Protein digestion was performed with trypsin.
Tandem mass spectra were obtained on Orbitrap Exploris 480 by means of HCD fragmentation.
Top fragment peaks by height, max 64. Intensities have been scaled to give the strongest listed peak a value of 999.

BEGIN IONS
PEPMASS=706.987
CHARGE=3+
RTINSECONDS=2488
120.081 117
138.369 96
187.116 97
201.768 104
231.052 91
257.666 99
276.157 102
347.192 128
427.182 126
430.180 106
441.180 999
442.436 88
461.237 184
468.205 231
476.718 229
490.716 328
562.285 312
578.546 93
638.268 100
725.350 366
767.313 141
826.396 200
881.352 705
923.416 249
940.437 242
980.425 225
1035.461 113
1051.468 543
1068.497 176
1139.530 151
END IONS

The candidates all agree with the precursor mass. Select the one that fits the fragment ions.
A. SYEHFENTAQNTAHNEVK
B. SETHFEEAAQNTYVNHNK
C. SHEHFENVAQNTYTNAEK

C.

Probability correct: 99%
Marked peaks:
276.157 y2
347.192 y3
461.237 y4
562.285 y5
725.350 y6
826.396 y7
940.437 y8
1068.497 y9
1139.530 y10
638.268 b5
767.313 b6
881.352 b7
441.180 b7^2
980.425 b8
490.716 b8^2
1051.468 b9
923.416 y8-17
120.081 immonium F